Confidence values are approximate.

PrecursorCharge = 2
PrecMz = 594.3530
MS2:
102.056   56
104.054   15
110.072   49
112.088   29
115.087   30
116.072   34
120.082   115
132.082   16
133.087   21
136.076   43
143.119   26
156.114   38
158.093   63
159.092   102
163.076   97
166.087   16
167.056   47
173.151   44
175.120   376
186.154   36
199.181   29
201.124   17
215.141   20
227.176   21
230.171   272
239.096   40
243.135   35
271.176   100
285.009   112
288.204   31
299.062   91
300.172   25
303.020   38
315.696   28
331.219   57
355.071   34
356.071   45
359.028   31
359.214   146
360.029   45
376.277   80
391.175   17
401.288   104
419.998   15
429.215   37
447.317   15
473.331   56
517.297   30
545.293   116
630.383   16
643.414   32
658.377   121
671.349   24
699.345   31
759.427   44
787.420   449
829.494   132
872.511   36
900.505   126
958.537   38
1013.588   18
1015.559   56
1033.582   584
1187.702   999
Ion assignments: y1 (175.120), y2 (288.204), y3 (401.288), y5 (643.414), y6 (829.494), b1 (359.214), b2 (545.293), b3 (658.377), b4 (787.420), b5 (900.505), b6 (1013.588), y1-NH3 (158.093), y2-NH3 (271.176), a1 (331.219), a2 (517.297), a3 (630.383), a4 (759.427), a5 (872.511), p (1187.702), int(WLE) (429.215), immonium E (102.056), immonium R-NH3 (112.088), immonium W (159.092), whole tag (230.171)
Peptide candidates: {"[TMT6plex]-EWLEIIR": "98%"}
Calculated monoisotopic mass: 1186.6913 Da
Bond coverage: 6 of 6
Cleavage: one end was not made by the enzyme
Residues whose order the peaks leave open: none

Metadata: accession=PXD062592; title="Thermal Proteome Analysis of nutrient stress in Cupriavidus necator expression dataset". The origin of the sample is Cupriavidus necator H16. Conditions of this sample: strain: H16; material: cells. Proteolysis was carried out with trypsin. For these measurements the instrument was Q Exactive. Fragment m/z values are singly charged equivalents where a charge could be assigned, and as recorded otherwise.